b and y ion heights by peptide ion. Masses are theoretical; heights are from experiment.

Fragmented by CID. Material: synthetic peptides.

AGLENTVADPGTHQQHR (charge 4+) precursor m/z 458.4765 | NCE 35
147.417; 1 "y3+++"
175.119; 1 "y1"
190.103; 1 "y4+++"
220.622; 1 "y3++"
235.789; 1 "y5+++"
242.150; 1 "b3"
269.472; 1 "y6+++"
284.651; 2 "y4++"
288.479; 1 "y7+++"
312.178; 1 "y2"
320.830; 22 "y8+++"
353.181; 1 "y5++"
359.172; 6 "y9+++"
371.193; 3 "b4"
382.851; 15 "y10+++"
403.704; 1 "y6++"
415.874; 5 "y11+++"
432.215; 1 "y7++"
440.236; 2 "y3"
449.557; 12 "y12+++"
480.742; 35 "y8++"
485.235; 2 "b5"
487.571; 1 "y13+++"
530.585; 1 "y14+++"
538.255; 12 "y9++"
568.280; 13 "y15+++"
568.295; 13 "y4"
573.774; 100 "y10++"
586.283; 20 "b6"
587.287; 7 "y16+++"
623.308; 8 "y11++"
632.302; 1 "b13++"
685.352; 5 "b7"
696.331; 1 "b14++"
730.853; 1 "y13++"
756.389; 1 "b8"
760.360; 1 "b15++"
806.402; 1 "y6"
871.416; 1 "b9"

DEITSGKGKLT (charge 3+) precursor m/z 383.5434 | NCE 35
120.066; 3 "y1"
181.126; 2 "y3++"
233.150; 2 "y2"
245.077; 26 "b2"
273.684; 1 "y5++"
302.195; 3 "y6++"
345.711; 18 "y7++"
358.161; 5 "b3"
361.245; 3 "y3"
366.182; 11 "b7++"
396.235; 42 "y8++"
418.266; 2 "y4"
452.777; 100 "y9++"
458.740; 3 "b9++"
459.209; 3 "b4"
515.282; 6 "b10++"
517.298; 18 "y10++"
546.241; 2 "b5"
546.361; 2 "y5"
603.262; 1 "b6"
603.382; 1 "y6"
690.414; 2 "y7"
731.357; 1 "b7"
788.378; 1 "b8"
791.462; 1 "y8"
904.546; 1 "y9"
916.473; 1 "b9"

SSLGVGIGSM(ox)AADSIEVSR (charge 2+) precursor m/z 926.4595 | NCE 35
262.151; 4 "y2"
288.155; 1 "b3"
345.177; 4 "b4"
361.219; 15 "y3"
444.245; 12 "b5"
474.243; 2 "y9++"
490.262; 86 "y4"
501.267; 4 "b6"
591.277; 1 "y11++"
603.346; 11 "y5"
614.351; 13 "b7"
671.372; 5 "b8"
676.330; 3 "y13++"
690.378; 36 "y6"
704.840; 21 "y14++"
754.375; 17 "y15++"
758.404; 11 "b9"
782.885; 44 "y16++"
805.405; 48 "y7"
839.427; 28 "y17++"
876.442; 32 "y8"
905.440; 16 "b10"
947.479; 28 "y9"
976.477; 10 "b11"
1047.514; 21 "b12"
1094.515; 14 "y10"
1162.541; 19 "b13"
1181.547; 23 "y11"
1238.568; 100 "y12"
1249.573; 6 "b14"
1351.652; 19 "y13"
1362.657; 37 "b15"
1408.674; 57 "y14"
1491.700; 9 "b16"
1507.742; 2 "y15"
1564.764; 2 "y16"
1590.768; 14 "b17"
1677.800; 4 "b18"
1677.848; 4 "y17"

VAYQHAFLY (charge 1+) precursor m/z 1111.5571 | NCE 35
442.234; 1 "y3"
462.235; 1 "b4"
513.271; 1 "y4"
599.294; 7 "b5"
650.330; 6 "y5"
670.331; 24 "b6"
778.388; 1 "y6"
817.399; 36 "b7"
930.483; 100 "b8"
941.452; 5 "y7"
1012.489; 1 "y8"

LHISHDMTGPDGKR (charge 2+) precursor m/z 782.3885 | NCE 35
251.150; 36 "b2"
303.214; 1 "y2"
360.235; 62 "y3"
364.234; 41 "b3"
431.216; 2 "y8++"
451.266; 10 "b4"
468.224; 2 "b8++"
475.262; 2 "y4"
488.729; 1 "y9++"
496.735; 1 "b9++"
545.261; 1 "b10++"
557.259; 10 "y10++"
572.315; 10 "y5"
588.325; 13 "b5"
600.775; 5 "y11++"
602.774; 2 "b11++"
629.337; 30 "y6"
631.285; 1 "b12++"
657.317; 69 "y12++"
703.352; 51 "b6"
725.846; 42 "y13++"
730.384; 27 "y7"
834.393; 14 "b7"
861.425; 69 "y8"
935.440; 14 "b8"
976.452; 43 "y9"
992.462; 8 "b9"
1089.515; 1 "b10"
1113.511; 46 "y10"
1200.543; 100 "y11"
1204.542; 68 "b11"
1261.563; 2 "b12"
1313.627; 47 "y12"
1389.658; 24 "b13"

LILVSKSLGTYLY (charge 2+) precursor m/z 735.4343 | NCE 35
227.175; 17 "b2"
295.165; 32 "y2"
340.259; 32 "b3"
371.247; 1 "b7++"
439.328; 29 "b4"
456.300; 1 "b9++"
458.229; 22 "y3"
506.824; 3 "b10++"
516.274; 2 "y9++"
526.360; 14 "b5"
559.276; 18 "y4"
565.808; 12 "y10++"
588.355; 55 "b11++"
616.298; 49 "y5"
622.350; 44 "y11++"
644.897; 100 "b12++"
654.455; 18 "b6"
741.487; 4 "b7"
816.414; 15 "y7"
854.571; 91 "b8"
911.592; 39 "b9"
944.509; 28 "y8"
1012.640; 61 "b10"
1031.541; 87 "y9"
1130.609; 37 "y10"
1175.703; 75 "b11"
1243.693; 42 "y11"
1288.787; 9 "b12"
1356.777; 1 "y12"

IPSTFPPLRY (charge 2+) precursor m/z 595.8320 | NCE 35
211.144; 3 "b2"
298.176; 2 "b3"
323.190; 7 "y5++"
338.182; 2 "y2"
396.724; 5 "y6++"
399.224; 4 "b4"
447.248; 1 "y7++"
451.266; 1 "y3"
505.295; 7 "b9++"
539.290; 87 "y9++"
546.292; 29 "b5"
548.319; 6 "y4"
643.345; 1 "b6"
645.372; 100 "y5"
740.398; 1 "b7"
792.440; 22 "y6"
853.482; 1 "b8"
893.488; 9 "y7"
980.520; 21 "y8"
1009.583; 1 "b9"
1077.573; 4 "y9"

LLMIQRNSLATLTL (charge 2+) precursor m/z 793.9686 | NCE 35
227.175; 1 "b2"
233.150; 5 "y2"
346.234; 11 "y3"
358.216; 4 "b3"
435.255; 1 "b7++"
447.281; 11 "y4"
471.300; 4 "b4"
478.771; 1 "b8++"
518.318; 12 "y5"
535.313; 4 "b9++"
570.832; 7 "b10++"
599.359; 10 "b5"
615.364; 7 "y11++"
621.355; 62 "b11++"
631.403; 6 "y6"
677.897; 56 "b12++"
718.435; 13 "y7"
728.421; 100 "b13++"
737.427; 10 "y13++"
755.460; 10 "b6"
832.477; 3 "y8"
869.503; 10 "b7"
956.535; 11 "b8"
988.579; 7 "y9"
1069.619; 51 "b9"
1116.637; 8 "y10"
1140.656; 63 "b10"
1229.721; 6 "y11"
1241.703; 38 "b11"
1354.787; 20 "b12"
1360.762; 3 "y12"
1455.835; 1 "b13"
1473.846; 1 "y13"

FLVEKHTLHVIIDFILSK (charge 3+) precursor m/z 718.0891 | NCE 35
230.660; 2 "y4++"
234.145; 5 "y2"
261.160; 9 "b2"
304.194; 3 "y5++"
309.186; 1 "b5++"
347.229; 7 "y3"
360.228; 10 "b3"
418.250; 4 "y7++"
428.240; 2 "b7++"
460.313; 13 "y4"
489.271; 25 "b4"
524.326; 9 "y9++"
553.311; 27 "b9++"
592.856; 39 "y10++"
602.846; 52 "b10++"
607.381; 30 "y5"
617.366; 18 "b5"
649.398; 10 "y11++"
659.388; 44 "b11++"
722.408; 9 "y6"
754.425; 11 "b6"
768.451; 33 "y13++"
773.443; 43 "b13++"
832.498; 49 "y14++"
835.492; 45 "y7"
846.977; 31 "b14++"
855.472; 13 "b7"
897.020; 100 "y15++"
903.519; 39 "b15++"
946.554; 98 "y16++"
948.576; 63 "y8"
960.061; 30 "b16++"
968.556; 36 "b8"
1003.096; 30 "y17++"
1003.577; 20 "b17++"
1047.645; 27 "y9"
1105.615; 2 "b9"
1184.704; 6 "y10"
1204.684; 5 "b10"
1297.788; 3 "y11"
1398.836; 2 "y12"
1430.852; 1 "b12"
1535.894; 1 "y13"
1545.879; 1 "b13"